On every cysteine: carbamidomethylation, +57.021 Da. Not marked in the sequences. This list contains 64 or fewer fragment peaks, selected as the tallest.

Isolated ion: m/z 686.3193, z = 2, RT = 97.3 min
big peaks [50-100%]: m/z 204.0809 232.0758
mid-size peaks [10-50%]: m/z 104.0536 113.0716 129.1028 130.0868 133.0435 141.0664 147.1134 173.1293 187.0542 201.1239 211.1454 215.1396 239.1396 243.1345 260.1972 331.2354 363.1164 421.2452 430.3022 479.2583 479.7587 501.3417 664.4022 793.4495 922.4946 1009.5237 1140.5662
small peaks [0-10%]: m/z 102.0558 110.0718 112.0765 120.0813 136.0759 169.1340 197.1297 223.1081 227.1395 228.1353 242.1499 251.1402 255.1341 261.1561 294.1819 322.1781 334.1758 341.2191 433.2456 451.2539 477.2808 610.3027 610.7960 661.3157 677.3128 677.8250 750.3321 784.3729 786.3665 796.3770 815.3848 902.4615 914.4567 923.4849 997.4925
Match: CAMSEEYAVAIK
P(correct): 99%
PTMs: only the fixed ones | Theoretical neutral mass: 1370.6210 Da | Precursor error: +2.2 ppm | Share of listed intensity explained: 59% | Cleavages seen: 10 of 11 | Organism: Homo sapiens | Neutral mass: 1370.624 Da
Marked peaks:
102.0558 Imm-E
104.0536 Imm-M
129.1028 y1-H2O
130.0868 y1-NH3
133.0435 a1
136.0759 Imm-Y
147.1134 y1
204.0809 a2
232.0758 b2
242.1499 internal AVA
260.1972 y2
331.2354 y3
334.1758 internal YAV
363.1164 b3
430.3022 y4
501.3417 y5
664.4022 y6
677.3128 parent-H2O(2+)
793.4495 y7
922.4946 y8
1009.5237 y9
1140.5662 y10

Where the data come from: Material from Homo sapiens was analysed. Experimental condition: material: colorectal tissue, microdissected cells (FFPE); clinical group: adenoma. Dissociation method: HCD.